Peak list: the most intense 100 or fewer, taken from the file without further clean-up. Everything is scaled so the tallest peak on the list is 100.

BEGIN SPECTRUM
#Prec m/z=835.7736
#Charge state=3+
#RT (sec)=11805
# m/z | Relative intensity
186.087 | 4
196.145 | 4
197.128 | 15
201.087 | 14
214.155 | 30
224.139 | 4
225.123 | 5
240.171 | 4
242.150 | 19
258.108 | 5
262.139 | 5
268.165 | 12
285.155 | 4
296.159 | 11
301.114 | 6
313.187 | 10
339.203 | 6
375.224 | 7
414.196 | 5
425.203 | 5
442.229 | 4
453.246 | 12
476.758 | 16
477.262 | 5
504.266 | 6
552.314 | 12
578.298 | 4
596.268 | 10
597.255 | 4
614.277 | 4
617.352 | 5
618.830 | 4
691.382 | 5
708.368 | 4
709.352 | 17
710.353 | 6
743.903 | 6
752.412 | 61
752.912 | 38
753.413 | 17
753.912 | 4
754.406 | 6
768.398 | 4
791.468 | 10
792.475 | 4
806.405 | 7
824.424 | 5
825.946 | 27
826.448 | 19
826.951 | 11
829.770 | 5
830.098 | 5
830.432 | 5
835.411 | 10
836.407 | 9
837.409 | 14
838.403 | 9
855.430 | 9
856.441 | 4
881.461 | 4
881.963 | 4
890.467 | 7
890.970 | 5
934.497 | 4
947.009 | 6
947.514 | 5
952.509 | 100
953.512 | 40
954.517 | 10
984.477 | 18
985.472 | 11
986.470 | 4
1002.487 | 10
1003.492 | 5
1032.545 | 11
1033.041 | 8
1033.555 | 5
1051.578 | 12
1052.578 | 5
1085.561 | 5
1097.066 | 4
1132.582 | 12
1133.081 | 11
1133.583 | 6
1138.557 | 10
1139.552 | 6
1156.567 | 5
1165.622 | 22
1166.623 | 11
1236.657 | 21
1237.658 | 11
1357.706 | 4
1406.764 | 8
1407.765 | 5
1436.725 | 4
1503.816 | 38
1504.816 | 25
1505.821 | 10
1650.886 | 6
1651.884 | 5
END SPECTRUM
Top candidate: QLAEGNLEFPGLANVPTHLELDK
ID confidence: 99%
Modifications: none | Chemical formula: C112H177N29O36 | Precursor mass error: +3.1 ppm | Explained intensity: 90% | Backbone bonds with an ion: 18 of 22 | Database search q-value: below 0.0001
Explained peaks:
m/z 186.087: AN internal
m/z 197.128: VP internal
m/z 201.087: AE internal
m/z 214.155: a2
m/z 224.139: b2-H2O
m/z 225.123: b2-NH3
m/z 242.150: b2
m/z 258.108: AEG internal
m/z 262.139: y2
m/z 268.165: PGL internal
m/z 285.155: GNL internal
m/z 296.159: b3-NH3
m/z 301.114: EGN internal
m/z 313.187: b3
m/z 339.203: PGLA internal
m/z 375.224: y3
m/z 414.196: EGNL internal
m/z 425.203: b4-NH3
m/z 442.229: b4
m/z 453.246: PGLAN internal
m/z 476.758: y8++
m/z 477.262: y8++ isotope
m/z 504.266: y4
m/z 552.314: PGLANV internal
m/z 596.268: b6-NH3
m/z 617.352: y5
m/z 618.830: y11++
m/z 691.382: PTHLEL internal
m/z 708.368: b7-H2O
m/z 709.352: b7-NH3
m/z 710.353: b7-NH3 isotope
m/z 743.903: y14-NH3++
m/z 752.412: y14++
m/z 752.912: y14++ isotope
m/z 753.413: y14++ 2nd isotope
m/z 753.912: y14++ 3rd isotope
m/z 754.406: y6
m/z 825.946: y15++
m/z 826.448: y15++ isotope
m/z 826.951: y15++ 2nd isotope
m/z 829.770: prec-H2O+++
m/z 830.098: prec-H2O+++ isotope
m/z 830.432: prec-H2O+++ 2nd isotope
m/z 837.409: b8-H2O
m/z 881.461: y16-H2O++
m/z 881.963: y16-H2O++ isotope
m/z 890.467: y16++
m/z 890.970: y16++ isotope
m/z 934.497: y8-H2O
m/z 947.009: y17++
m/z 947.514: y17++ isotope
m/z 952.509: y8
m/z 953.512: y8 isotope
m/z 954.517: y8 2nd isotope
m/z 984.477: b9-H2O
m/z 985.472: b9-H2O isotope
m/z 986.470: b9-H2O 2nd isotope
m/z 1002.487: b9
m/z 1003.492: b9 isotope
m/z 1032.545: y19++
m/z 1033.041: y19++ isotope
m/z 1051.578: y9
m/z 1052.578: y9 isotope
m/z 1097.066: y20++
m/z 1132.582: y21++
m/z 1133.081: y21++ isotope
m/z 1133.583: y21++ 2nd isotope
m/z 1138.557: b11-H2O
m/z 1139.552: b11-H2O isotope
m/z 1156.567: b11
m/z 1165.622: y10
m/z 1166.623: y10 isotope
m/z 1236.657: y11
m/z 1237.658: y11 isotope
m/z 1406.764: y13
m/z 1407.765: y13 isotope
m/z 1436.725: b14-H2O
m/z 1503.816: y14
m/z 1504.816: y14 isotope
m/z 1505.821: y14 2nd isotope
m/z 1650.886: y15
m/z 1651.884: y15 isotope

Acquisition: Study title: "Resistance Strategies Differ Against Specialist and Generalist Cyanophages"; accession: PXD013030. Sample conditions: organism: Synechococcus; treatment: cyanophage infection. Enzymatic digestion was performed using trypsin. Spectra from Q Exactive, fragmentation method HCD.